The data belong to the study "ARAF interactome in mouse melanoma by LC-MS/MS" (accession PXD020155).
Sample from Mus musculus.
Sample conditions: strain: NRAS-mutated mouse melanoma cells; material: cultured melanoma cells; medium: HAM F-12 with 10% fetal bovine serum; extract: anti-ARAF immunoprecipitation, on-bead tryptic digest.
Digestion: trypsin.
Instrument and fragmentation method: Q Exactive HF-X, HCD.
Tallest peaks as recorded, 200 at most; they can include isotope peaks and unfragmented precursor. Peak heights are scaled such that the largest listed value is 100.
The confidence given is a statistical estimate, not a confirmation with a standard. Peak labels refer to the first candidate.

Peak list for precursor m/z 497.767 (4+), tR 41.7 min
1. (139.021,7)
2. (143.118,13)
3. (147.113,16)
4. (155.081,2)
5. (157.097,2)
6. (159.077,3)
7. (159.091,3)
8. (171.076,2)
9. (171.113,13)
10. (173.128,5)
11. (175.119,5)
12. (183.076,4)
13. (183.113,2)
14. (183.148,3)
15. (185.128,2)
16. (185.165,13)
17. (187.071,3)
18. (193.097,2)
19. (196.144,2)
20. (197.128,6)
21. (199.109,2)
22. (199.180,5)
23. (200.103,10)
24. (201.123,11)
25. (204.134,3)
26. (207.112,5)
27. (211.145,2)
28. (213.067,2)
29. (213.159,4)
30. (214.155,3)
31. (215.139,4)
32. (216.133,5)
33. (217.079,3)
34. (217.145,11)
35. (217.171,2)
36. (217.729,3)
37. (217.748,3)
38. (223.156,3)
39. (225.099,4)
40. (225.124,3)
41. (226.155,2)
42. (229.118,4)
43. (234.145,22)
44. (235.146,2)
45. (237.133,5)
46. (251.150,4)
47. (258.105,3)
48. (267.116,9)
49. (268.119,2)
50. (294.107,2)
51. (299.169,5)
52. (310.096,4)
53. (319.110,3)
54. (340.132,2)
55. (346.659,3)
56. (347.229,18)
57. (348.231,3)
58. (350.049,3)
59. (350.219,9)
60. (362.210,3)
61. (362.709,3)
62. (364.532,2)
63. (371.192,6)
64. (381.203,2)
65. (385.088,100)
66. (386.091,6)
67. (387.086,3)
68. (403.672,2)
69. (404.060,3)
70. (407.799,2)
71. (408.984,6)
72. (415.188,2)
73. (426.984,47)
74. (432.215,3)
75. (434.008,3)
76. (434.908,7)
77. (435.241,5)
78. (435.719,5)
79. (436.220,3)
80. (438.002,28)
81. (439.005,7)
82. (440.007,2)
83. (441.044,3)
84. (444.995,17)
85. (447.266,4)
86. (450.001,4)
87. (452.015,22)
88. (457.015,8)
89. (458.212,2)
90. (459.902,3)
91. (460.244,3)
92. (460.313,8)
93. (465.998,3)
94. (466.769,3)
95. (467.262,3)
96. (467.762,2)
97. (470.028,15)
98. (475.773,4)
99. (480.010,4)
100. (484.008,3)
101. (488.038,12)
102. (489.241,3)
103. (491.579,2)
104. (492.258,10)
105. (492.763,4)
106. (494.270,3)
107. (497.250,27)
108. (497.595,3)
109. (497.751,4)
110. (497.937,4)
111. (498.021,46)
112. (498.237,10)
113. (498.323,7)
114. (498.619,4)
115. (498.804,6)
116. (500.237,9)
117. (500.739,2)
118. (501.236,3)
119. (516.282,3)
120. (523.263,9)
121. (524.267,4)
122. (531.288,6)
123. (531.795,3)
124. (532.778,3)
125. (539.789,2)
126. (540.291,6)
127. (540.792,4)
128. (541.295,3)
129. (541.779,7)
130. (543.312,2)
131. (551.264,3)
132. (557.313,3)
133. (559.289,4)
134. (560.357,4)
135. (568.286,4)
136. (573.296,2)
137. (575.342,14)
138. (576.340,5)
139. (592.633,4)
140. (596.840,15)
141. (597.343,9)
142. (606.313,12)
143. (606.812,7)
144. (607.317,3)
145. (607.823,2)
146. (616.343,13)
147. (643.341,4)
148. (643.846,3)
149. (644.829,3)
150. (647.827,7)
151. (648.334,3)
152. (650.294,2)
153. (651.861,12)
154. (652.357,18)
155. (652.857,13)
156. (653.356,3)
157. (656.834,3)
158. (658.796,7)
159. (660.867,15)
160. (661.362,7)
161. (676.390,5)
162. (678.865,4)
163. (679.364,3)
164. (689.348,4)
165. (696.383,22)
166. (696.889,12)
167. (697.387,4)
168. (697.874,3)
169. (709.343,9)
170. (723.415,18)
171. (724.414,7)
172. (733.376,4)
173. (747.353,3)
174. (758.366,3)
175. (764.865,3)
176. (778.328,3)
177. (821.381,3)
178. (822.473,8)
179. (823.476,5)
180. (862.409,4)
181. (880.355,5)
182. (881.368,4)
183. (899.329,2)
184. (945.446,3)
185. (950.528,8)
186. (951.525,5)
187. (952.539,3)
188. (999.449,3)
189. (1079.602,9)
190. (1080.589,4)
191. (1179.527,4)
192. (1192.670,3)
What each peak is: 147.113: y1; 234.145: y2; 347.229: y3; 460.313: y4; 575.342: y5; 676.390: y6; 592.633: y16^3; 213.159: b2; 350.219: b3; 492.258: b9^2; 606.313: b11^2; 656.834: b12^2; 216.133: y2-H2O; 494.270: y9-H2O^2; 647.827: b12-H2O^2; 185.165: a2; 235.146: y2 13C; 348.231: y3 13C; 492.763: b9^2 13C; 576.340: y5 13C; 606.812: b11^2 13C; 607.317: b11^2 13C2; 607.823: b11^2 13C3; 648.334: b12-H2O^2 13C
Peptide: IVHSSMTRAVETTDIISK
Confidence: firm
Next best: none
Molecular formula: C84H146N24O29S
Theoretical neutral mass: 1987.0408 Da
Share of listed intensity explained: 14%
Measured neutral mass: 1987.039 Da
Residues whose order the peaks leave open: I1-V2, S4-A9, V10-E11
Probable second peptide in the scan: VAQLEQVYIRGSK, charge 3, m/z 497.62; its peaks: 171.113: b2; 299.169: b3; 447.266: y4; 541.295: b5; 723.415: y6; 1192.670: y10